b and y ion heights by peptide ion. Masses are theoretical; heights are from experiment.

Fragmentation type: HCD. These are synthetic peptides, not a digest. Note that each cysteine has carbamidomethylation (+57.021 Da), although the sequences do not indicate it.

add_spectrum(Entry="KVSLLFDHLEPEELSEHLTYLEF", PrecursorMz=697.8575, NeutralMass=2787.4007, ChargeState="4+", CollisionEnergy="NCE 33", productMz=np.array([166.0863, 228.1707, 295.1288, 315.2027, 408.2129, 428.2867, 470.7662, 527.3082, 541.3708, 591.8295, 626.3164, 640.3559, 668.6740, 688.4392, 704.8772, 706.3687, 740.0512, 769.3985, 785.4080, 794.4056, 803.4662, 825.9405, 832.1003, 869.4565, 933.9778, 940.5251, 993.4782, 1002.5073, 1053.6091, 1059.0493, 1109.5731, 1182.6517, 1191.1049, 1247.6469]), i=np.array([999, 56, 53, 15, 6, 20, 142, 88, 26, 317, 6, 8, 139, 9, 27, 86, 181, 35, 56, 45, 47, 19, 8, 17, 29, 37, 8, 31, 15, 19, 30, 69, 26, 9]), ann=["y1", "b2", "y2", "b3", "y3", "b4", "b8++", "b9++", "b5", "b10++", "y10++", "b11++", "b17+++", "b6", "b12++", "b18+++", "b19+++", "b13++", "y6", "b20+++", "b7", "b14++", "b21+++", "b15++", "b16++", "b8", "y16++", "b17++", "b9", "b18++", "b19++", "b10", "b20++", "b21++"])

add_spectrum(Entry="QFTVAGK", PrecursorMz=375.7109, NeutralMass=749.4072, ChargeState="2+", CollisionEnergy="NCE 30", productMz=np.array([147.1128, 187.6235, 204.1343, 238.1474, 275.1714, 276.1343, 374.2398, 377.1819, 475.2875, 604.3090, 622.3559]), i=np.array([301, 7, 593, 14, 999, 20, 243, 6, 388, 47, 55]), ann=["y1", "y4++", "y2", "y5++", "y3", "b2", "y4", "b3", "y5", "b6", "y6"])

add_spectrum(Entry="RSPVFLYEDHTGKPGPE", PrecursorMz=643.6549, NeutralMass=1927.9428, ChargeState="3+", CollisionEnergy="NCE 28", productMz=np.array([148.0604, 244.1404, 245.1132, 294.1686, 302.1347, 350.7107, 399.1874, 411.7089, 432.2423, 440.2616, 469.2223, 496.7636, 527.2824, 533.7437, 554.2771, 584.3038, 587.3300, 615.2753, 622.8066, 671.8173, 673.3304, 685.3515, 700.4141, 701.8411, 745.3515, 765.8886, 814.4150, 822.4105, 842.9257, 843.4121, 863.4774, 886.9282, 891.4521, 937.4374, 992.5200, 1066.4800, 1107.5470, 1229.5433, 1244.6058]), i=np.array([141, 77, 631, 54, 123, 94, 999, 886, 90, 205, 539, 38, 88, 196, 31, 693, 598, 271, 747, 99, 566, 876, 740, 76, 57, 523, 54, 226, 259, 253, 257, 75, 25, 210, 295, 124, 569, 69, 30]), ann=["y1", "b2", "y2", "b5++", "y3", "b6++", "y4", "y8++", "b7++", "b4", "y9++", "b8++", "y5", "y10++", "b9++", "y6", "b5", "y11++", "b10++", "y12++", "b11++", "y7", "b6", "b12++", "y13++", "b13++", "b14++", "y8", "b15++", "y15++", "b7", "y16++", "b16++", "y9", "b8", "y10", "b9", "y11", "b10"])

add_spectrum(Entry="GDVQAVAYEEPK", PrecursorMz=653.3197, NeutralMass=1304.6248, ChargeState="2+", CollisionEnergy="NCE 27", productMz=np.array([147.1128, 173.0557, 244.1656, 272.1241, 368.6792, 373.2082, 400.1827, 418.2134, 471.2198, 502.2508, 517.7613, 567.2955, 570.2882, 641.3253, 665.3141, 736.3512, 804.3887, 835.4196, 906.4567, 933.4312, 1034.5153, 1062.4739, 1133.5837]), i=np.array([21, 44, 435, 339, 8, 102, 119, 11, 350, 157, 82, 45, 166, 68, 411, 999, 22, 833, 981, 17, 290, 12, 14]), ann=["y1", "b2", "y2", "b3", "y6++", "y3", "b4", "y7++", "b5", "y4", "y9++", "y10++", "b6", "b7", "y5", "y6", "b8", "y7", "y8", "b9", "y9", "b10", "y10"])

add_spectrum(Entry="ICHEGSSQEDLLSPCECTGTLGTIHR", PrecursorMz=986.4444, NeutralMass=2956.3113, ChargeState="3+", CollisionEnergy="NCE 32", productMz=np.array([175.1190, 572.2222, 583.3311, 628.7642, 751.3480, 794.8640, 851.4060, 854.4843, 955.5320, 965.4615, 1115.5626, 1143.4371, 1244.6052, 1256.5212, 1369.6052, 1404.6359, 1501.6886, 1588.7206]), i=np.array([485, 543, 390, 234, 999, 336, 285, 376, 352, 204, 434, 509, 375, 465, 403, 233, 943, 219]), ann=["y1", "b10++", "y5", "b11++", "y13++", "y14++", "y15++", "y8", "y9", "y17++", "y10", "b10", "y11", "b11", "b12", "y12", "y13", "y14"])

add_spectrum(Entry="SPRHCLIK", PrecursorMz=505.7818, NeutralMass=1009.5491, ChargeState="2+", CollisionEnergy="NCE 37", productMz=np.array([147.1128, 185.0921, 260.1969, 319.6450, 341.1932, 373.2809, 376.1870, 432.7291, 478.2521, 638.2827, 670.3705, 751.3668, 864.4509]), i=np.array([999, 52, 182, 940, 140, 54, 553, 78, 259, 492, 98, 543, 313]), ann=["y1", "b2", "y2", "b5++", "b3", "y3", "b6++", "b7++", "b4", "b5", "y5", "b6", "b7"])

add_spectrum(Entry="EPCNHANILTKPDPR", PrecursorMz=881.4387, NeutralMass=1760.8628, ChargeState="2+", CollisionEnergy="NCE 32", productMz=np.array([175.1190, 272.1717, 484.2514, 713.3940, 816.9174, 826.4781, 936.3992, 1049.4833, 1053.6051, 1124.6422, 1490.7057]), i=np.array([57, 999, 25, 17, 65, 43, 18, 21, 22, 23, 82]), ann=["y1", "y2", "y4", "y6", "y14++", "y7", "b8", "b9", "y9", "y10", "b13"])

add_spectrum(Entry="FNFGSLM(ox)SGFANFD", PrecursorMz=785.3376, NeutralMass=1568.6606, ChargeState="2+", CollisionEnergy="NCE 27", productMz=np.array([134.0448, 262.1186, 281.1132, 395.1561, 409.1870, 466.1932, 553.2405, 813.3600, 904.3505, 957.4135, 1104.4667, 1104.4819, 1175.5190, 1289.5619]), i=np.array([40, 730, 999, 124, 110, 139, 85, 135, 87, 128, 152, 152, 188, 215]), ann=["y1", "b2", "y2", "y3", "b3", "y4", "b5", "b7", "y8", "b9", "y10", "b10", "b11", "b12"])

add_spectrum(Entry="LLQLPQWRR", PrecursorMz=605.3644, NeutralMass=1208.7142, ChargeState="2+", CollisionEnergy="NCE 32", productMz=np.array([175.1190, 227.1754, 355.2340, 371.7090, 428.2510, 468.3181, 492.2803, 548.8223, 742.4107, 855.4948, 983.5533, 1035.6099]), i=np.array([893, 436, 999, 312, 254, 99, 300, 343, 683, 136, 161, 215]), ann=["y1", "b2", "b3", "y5++", "y6++", "b4", "y7++", "y8++", "y5", "y6", "y7", "b8"])

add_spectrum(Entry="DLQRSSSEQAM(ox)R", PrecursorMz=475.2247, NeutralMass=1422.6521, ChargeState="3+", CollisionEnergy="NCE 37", productMz=np.array([175.1190, 229.1183, 257.1426, 322.1544, 357.1768, 393.1915, 513.2780, 521.2501, 534.2485, 598.2778, 600.3100, 650.2927, 687.3420, 737.3246, 774.3741, 903.4166]), i=np.array([854, 400, 48, 292, 52, 999, 265, 749, 187, 505, 193, 188, 358, 93, 410, 390]), ann=["y1", "b2", "b4++", "y2", "b3", "y3", "b4", "y4", "y9++", "y10++", "b5", "y5", "b6", "y6", "b7", "b8"])

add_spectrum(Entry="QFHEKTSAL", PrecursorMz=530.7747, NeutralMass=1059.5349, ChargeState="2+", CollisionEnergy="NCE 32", productMz=np.array([132.1019, 203.1390, 276.1343, 290.1711, 391.2187, 393.2112, 413.1932, 429.7089, 465.2274, 466.7455, 519.3137, 542.2358, 648.3563, 670.3307, 771.3784, 785.4152, 858.4105, 929.4476, 932.4836]), i=np.array([619, 485, 99, 67, 71, 999, 251, 76, 328, 199, 428, 164, 495, 85, 46, 915, 47, 86, 56]), ann=["y1", "y2", "b2", "y3", "y4", "y7++", "b3", "b7++", "b8++", "y8++", "y5", "b4", "y6", "b5", "b6", "y7", "b7", "b8", "y8"])

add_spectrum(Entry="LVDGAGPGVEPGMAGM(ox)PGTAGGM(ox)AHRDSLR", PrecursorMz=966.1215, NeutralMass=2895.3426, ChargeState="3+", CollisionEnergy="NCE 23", productMz=np.array([175.1190, 213.1598, 328.1867, 375.2350, 385.2082, 456.2453, 513.2667, 667.3409, 721.3519, 766.4094, 823.3803, 858.8989, 952.9298, 1001.4562, 1065.9775, 1144.0225, 1192.5488, 1221.0596, 1256.5781, 1285.0889, 1342.6023]), i=np.array([24, 73, 50, 44, 39, 140, 133, 55, 145, 164, 60, 44, 38, 999, 523, 78, 535, 428, 43, 39, 145]), ann=["y1", "b2", "b3", "y3", "b4", "b5", "b6", "b8", "y14++", "b9", "y16++", "y17++", "y19++", "y20++", "y21++", "y23++", "y24++", "y25++", "y26++", "y27++", "y28++"])

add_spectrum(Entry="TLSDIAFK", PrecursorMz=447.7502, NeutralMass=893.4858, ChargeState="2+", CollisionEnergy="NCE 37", productMz=np.array([147.1128, 215.1390, 294.1812, 302.1711, 365.2183, 417.1980, 478.3024, 530.2820, 593.3293, 680.3614, 793.4454]), i=np.array([489, 236, 999, 9, 564, 15, 292, 2, 69, 421, 31]), ann=["y1", "b2", "y2", "b3", "y3", "b4", "y4", "b5", "y5", "y6", "y7"])

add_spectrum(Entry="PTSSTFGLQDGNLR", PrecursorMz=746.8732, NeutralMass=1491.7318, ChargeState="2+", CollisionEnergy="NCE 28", productMz=np.array([175.1190, 199.1077, 286.1397, 373.1718, 459.2674, 474.2195, 510.2671, 574.2944, 621.2878, 647.8229, 702.3529, 815.4370, 872.4584, 919.4520, 1019.5269, 1034.4789, 1120.5746, 1207.6066, 1294.6385, 1395.6863]), i=np.array([173, 448, 267, 138, 380, 130, 69, 274, 200, 46, 605, 199, 999, 109, 635, 122, 308, 307, 647, 222]), ann=["y1", "b2", "b3", "b4", "y4", "b5", "y9++", "y5", "b6", "y12++", "y6", "y7", "y8", "b9", "y9", "b10", "y10", "y11", "y12", "y13"])